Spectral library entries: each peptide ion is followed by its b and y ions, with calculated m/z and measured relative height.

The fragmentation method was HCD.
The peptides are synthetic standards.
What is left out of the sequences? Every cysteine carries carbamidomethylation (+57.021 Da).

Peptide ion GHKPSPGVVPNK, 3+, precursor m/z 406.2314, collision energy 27
	859.4785  9 b9
	760.4100  20 b8
	710.4196  9 y7
	661.3416  9 b7
	613.3668  32 y6
	556.3453  9 y5
	511.8033  18 y10 2+
	507.2674  11 b5
	478.7693  5 b10 2+
	457.2769  32 y4
	430.2429  24 b9 2+
	380.7086  43 b8 2+
	358.2085  100 y3
	355.7134  48 y7 2+
	331.1745  10 b7 2+
	302.6637  17 b6 2+
	261.1557  10 y2
	229.1421  4 y4 2+
	195.0876  32 b2
	147.1128  16 y1
	131.0815  2 y2 2+

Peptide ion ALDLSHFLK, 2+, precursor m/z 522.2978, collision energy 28
	972.5513  4 y8
	897.4828  9 b8
	859.4672  100 y7
	784.3988  6 b7
	744.4403  21 y6
	637.3304  2 b6
	631.3562  26 y5
	544.3242  8 y4
	500.2715  2 b5
	486.7793  25 y8 2+
	430.2372  19 y7 2+
	413.2395  1 b4
	407.2653  7 y3
	372.7238  4 y6 2+
	300.1554  25 b3
	260.1969  5 y2
	185.1284  24 b2
	147.1128  12 y1

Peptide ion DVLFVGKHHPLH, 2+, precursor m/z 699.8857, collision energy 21
	1243.6946  37 b11
	1071.5847  17 y9
	1033.5577  88 b9
	924.5162  29 y8
	896.4988  12 b8
	825.4478  63 y7
	759.4399  9 b7
	642.3722  34 y11 2+
	640.3314  35 y5
	631.3450  66 b6
	622.3510  92 b11 2+
	592.8380  42 y10 2+
	574.3235  17 b5
	536.2960  48 y9 2+
	503.2725  26 y4
	475.2551  40 b4
	462.7617  10 y8 2+
	366.2136  100 y3
	328.1867  48 b3
	269.1608  7 y2
	215.1026  17 b2
	156.0768  98 y1

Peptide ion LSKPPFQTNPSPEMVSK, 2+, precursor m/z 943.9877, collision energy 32
	1740.8625  1 b16
	1653.8304  1 b15
	1558.7570  16 y14
	1554.7621  2 b14
	1461.7042  9 y13
	1423.7216  2 b13
	1364.6515  2 y12
	1217.5830  2 y11
	1197.6262  3 b11
	1089.5245  7 y10
	1013.5414  3 b9
	988.4768  5 y9
	899.4985  1 b8
	887.4456  2 y16 2+
	874.4339  17 y8
	843.9296  8 y15 2+
	798.4509  2 b7
	779.8821  100 y14 2+
	777.3811  2 y7
	731.3558  4 y13 2+
	712.3644  1 b13 2+
	690.3491  15 y6
	670.3923  1 b6
	593.2963  1 y5
	464.2537  9 y4
	426.2711  5 b4
	333.2133  10 y3
	329.2183  3 b3
	234.1448  27 y2
	201.1234  2 b2
	147.1128  7 y1

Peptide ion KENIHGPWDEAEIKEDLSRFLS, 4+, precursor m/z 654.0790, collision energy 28
	996.4891  20 y17 2+
	967.9783  21 y16 2+
	966.4891  44 y8
	919.4520  27 y15 2+
	837.4465  44 y7
	829.0713  58 y21 3+
	826.4123  55 y14 2+
	768.8989  38 y13 2+
	760.3624  56 b13 2+
	722.4196  26 y6
	710.3481  16 y18 3+
	703.8204  100 b12 2+
	679.3522  26 b6
	668.8590  10 y11 2+
	664.6618  39 y17 3+
	639.2991  25 b11 2+
	631.2989  22 b16 3+
	622.3307  54 b5
	609.3355  31 y5
	604.3377  71 y10 2+
	603.7805  12 b10 2+
	592.9565  22 b15 3+
	551.2773  10 y14 3+
	547.7957  41 y9 2+
	539.2593  35 b9 2+
	340.1797  25 b6 2+
	311.6690  34 b5 2+
	258.1448  21 b2
	219.1339  22 y2
	110.0706  30 imm(H)
	106.0499  40 y1

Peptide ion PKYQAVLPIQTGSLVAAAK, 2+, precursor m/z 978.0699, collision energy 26
	1729.9847  2 y17
	1595.9155  1 b15
	1566.9214  3 y16
	1496.8472  1 b14
	1438.8628  8 y15
	1367.8257  11 y14
	1268.7573  35 y13
	1239.7096  2 b11
	1155.6732  100 y12
	1138.6619  3 b10
	1058.6205  1 y11
	1010.6033  4 b9
	945.5364  5 y10
	929.5435  4 y18 2+
	905.0171  5 b18 2+
	897.5193  1 b8
	869.4985  5 b17 2+
	865.4960  4 y17 2+
	833.9800  2 b16 2+
	817.4778  5 y9
	800.4665  88 b7
	798.4614  1 b15 2+
	783.9643  1 y16 2+
	716.4301  4 y8
	687.3824  43 b6
	659.4086  3 y7
	588.3140  16 b5
	578.3402  1 y12 2+
	572.3766  1 y6
	517.2769  7 b4
	459.2926  3 y5
	389.2183  7 b3
	360.2242  7 y4
	289.1870  3 y3
	226.1550  12 b2
	218.1499  2 y2
	147.1128  1 y1

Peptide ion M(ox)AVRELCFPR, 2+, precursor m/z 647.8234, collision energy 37
	1023.4750  15 b8
	977.4985  7 y7
	876.4066  15 b7
	821.3975  100 y6
	716.3760  10 b6
	692.3549  67 y5
	579.2708  41 y4
	574.3057  96 y9 2+
	538.7871  11 y8 2+
	489.2529  14 y7 2+
	419.2401  25 y3
	318.1482  11 b3
	272.1717  46 y2
	219.0798  21 b2
	175.1190  64 y1

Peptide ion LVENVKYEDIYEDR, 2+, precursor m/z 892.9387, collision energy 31
	1610.7584  1 b13
	1572.7177  12 y12
	1443.6750  9 y11
	1329.6321  15 y10
	1230.5637  77 y9
	1102.4688  100 y8
	1090.5415  8 b9
	975.5146  6 b8
	939.4054  34 y7
	846.4720  7 b7
	836.3967  15 y13 2+
	810.3629  18 y6
	786.8625  42 y12 2+
	722.3412  20 y11 2+
	695.3359  31 y5
	683.4086  2 b6
	665.3197  7 y10 2+
	615.7855  15 y9 2+
	582.2518  12 y4
	555.3137  22 b5
	456.2453  30 b4
	419.1885  5 y3
	342.2024  11 b3
	290.1459  15 y2
	213.1598  29 b2
	175.1190  21 y1